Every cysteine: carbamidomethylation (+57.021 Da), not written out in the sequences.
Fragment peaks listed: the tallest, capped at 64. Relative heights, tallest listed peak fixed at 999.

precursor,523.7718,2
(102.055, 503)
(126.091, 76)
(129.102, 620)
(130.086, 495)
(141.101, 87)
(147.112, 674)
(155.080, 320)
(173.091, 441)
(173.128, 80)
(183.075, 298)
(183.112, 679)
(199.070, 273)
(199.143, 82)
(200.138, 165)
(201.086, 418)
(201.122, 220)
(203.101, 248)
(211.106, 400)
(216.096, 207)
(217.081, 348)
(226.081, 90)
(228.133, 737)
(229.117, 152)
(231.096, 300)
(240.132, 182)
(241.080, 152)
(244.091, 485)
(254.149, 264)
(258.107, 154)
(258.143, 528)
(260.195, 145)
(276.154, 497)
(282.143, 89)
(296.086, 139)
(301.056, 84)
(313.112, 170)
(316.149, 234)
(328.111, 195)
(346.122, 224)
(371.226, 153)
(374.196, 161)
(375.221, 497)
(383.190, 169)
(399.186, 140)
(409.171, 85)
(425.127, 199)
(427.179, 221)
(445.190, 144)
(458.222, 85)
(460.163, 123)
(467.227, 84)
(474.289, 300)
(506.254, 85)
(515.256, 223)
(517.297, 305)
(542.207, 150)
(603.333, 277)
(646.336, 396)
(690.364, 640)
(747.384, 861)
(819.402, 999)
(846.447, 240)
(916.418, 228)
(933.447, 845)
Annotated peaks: 819.402 (y7), 933.447 (y8), 228.133 (b2), 147.112 (y1), 690.364 (y6), 129.102 (y1-H2O), 258.143 (y2-H2O), 102.055 (imm. E), 276.154 (y2), 375.221 (y3), 130.086 (y1-NH3), 244.091 (int NE), 211.106 (b2-NH3), 217.081 (int ES), 474.289 (y4), 603.333 (y5), 199.070 (int ES-H2O), 316.149 (int SEV), 916.418 (y8-NH3), 346.122 (int ESE), 515.256 (precursor-NH3++), 427.179 (b4-NH3), 201.122 (int EV-CO), 216.096 (int NE-CO), 328.111 (int ESE-H2O), 200.138 (a2), 229.117 (int EV), 445.190 (int ESEV), 460.163 (int NESE), 226.081 (int NE-H2O), 458.222 (y8-H2O++), 467.227 (y8++), 199.143 (int VV)
First choice: INESEVVEK
Reliability: secure
Modifications: none | Chemical formula: C44H75N11O18 | Calculated mass: 1045.5292 Da | Matched intensity: 62% | Cleavages seen: 8 of 8 | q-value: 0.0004 | Protein match: BMA-LMN-1, isoform c (Bma-lmn-1, A0A1I9G628) | Neutral mass: 1045.529 Da

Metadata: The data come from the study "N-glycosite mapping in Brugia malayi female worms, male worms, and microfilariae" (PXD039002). Source species: Brugia malayi. Experimental condition: material: whole worms; time: adult female; treatment: PNGase F deglycosylation in 18O water; extract: total tryptic peptides (no enrichment). Protein cleavage by trypsin. Peptides were fragmented with HCD and the spectra were recorded on Q Exactive.